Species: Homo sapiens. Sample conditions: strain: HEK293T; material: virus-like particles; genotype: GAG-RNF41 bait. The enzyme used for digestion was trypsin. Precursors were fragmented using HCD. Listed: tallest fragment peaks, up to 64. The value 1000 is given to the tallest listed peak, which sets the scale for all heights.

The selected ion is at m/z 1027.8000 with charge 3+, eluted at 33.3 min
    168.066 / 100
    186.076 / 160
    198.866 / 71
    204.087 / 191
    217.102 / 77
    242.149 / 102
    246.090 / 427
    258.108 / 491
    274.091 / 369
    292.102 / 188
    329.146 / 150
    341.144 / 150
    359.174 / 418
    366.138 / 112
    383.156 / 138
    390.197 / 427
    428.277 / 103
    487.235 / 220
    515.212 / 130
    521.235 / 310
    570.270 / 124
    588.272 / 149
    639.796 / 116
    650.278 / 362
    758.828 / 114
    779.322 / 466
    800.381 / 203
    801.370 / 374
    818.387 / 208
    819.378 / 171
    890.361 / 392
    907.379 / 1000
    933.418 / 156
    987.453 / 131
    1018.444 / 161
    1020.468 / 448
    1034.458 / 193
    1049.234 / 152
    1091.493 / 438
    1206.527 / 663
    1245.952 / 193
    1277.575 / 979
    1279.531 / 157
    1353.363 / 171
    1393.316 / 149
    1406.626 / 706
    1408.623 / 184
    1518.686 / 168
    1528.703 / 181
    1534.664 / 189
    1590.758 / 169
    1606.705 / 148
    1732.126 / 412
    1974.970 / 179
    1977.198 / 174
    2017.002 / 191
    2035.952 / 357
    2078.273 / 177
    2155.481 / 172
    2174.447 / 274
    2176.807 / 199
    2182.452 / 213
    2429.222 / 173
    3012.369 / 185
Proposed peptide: MNLQTMVDTLQEAAQEADAIQEEMNEK at M+1 (0.90)
Mods: none
Formula: C125H206N34O50S3
Matched intensity: 60%
Backbone bonds with an ion: 18 of 26
Protein match: Intermediate filament family orphan 2 (IFFO2, Q5TF58)
Order not shown by the fragments: M1-N2, M6-V7, L10-A14, N25-K27
Ions assigned:
    168.066 / 100 unknown
    186.076 / 160 unknown
    198.866 / 71 unknown
    204.087 / 191 unknown
    217.102 / 77 unknown
    242.149 / 102 int(LQ)
    246.090 / 427 b2
    258.108 / 491 int(QE)
    274.091 / 369 unknown
    292.102 / 188 unknown
    329.146 / 150 int(QEA)
    341.144 / 150 unknown
    359.174 / 418 b3
    366.138 / 112 unknown
    383.156 / 138 unknown
    390.197 / 427 y3
    428.277 / 103 unknown
    487.235 / 220 b4
    515.212 / 130 unknown
    521.235 / 310 y4
    570.270 / 124 b5-H2O
    588.272 / 149 b5
    639.796 / 116 unknown
    650.278 / 362 y5
    758.828 / 114 y13-H2O++
    779.322 / 466 y6
    800.381 / 203 b7-H2O
    801.370 / 374 b7-NH3
    818.387 / 208 b7
    819.378 / 171 unknown
    890.361 / 392 y7-NH3
    907.379 / 1000 y7
    933.418 / 156 b8
    987.453 / 131 unknown
    1018.444 / 161 unknown
    1020.468 / 448 y8
    1034.458 / 193 b9
    1049.234 / 152 unknown
    1091.493 / 438 y9
    1206.527 / 663 y10
    1245.952 / 193 unknown
    1277.575 / 979 y11
    1279.531 / 157 unknown
    1353.363 / 171 unknown
    1393.316 / 149 unknown
    1406.626 / 706 y12
    1408.623 / 184 unknown
    1518.686 / 168 unknown
    1528.703 / 181 b14-H2O
    1534.664 / 189 y13
    1590.758 / 169 unknown
    1606.705 / 148 unknown
    1732.126 / 412 unknown
    1974.970 / 179 unknown
    1977.198 / 174 unknown
    2017.002 / 191 unknown
    2035.952 / 357 unknown
    2078.273 / 177 unknown
    2155.481 / 172 unknown
    2174.447 / 274 unknown
    2176.807 / 199 unknown
    2182.452 / 213 unknown
    2429.222 / 173 unknown
    3012.369 / 185 unknown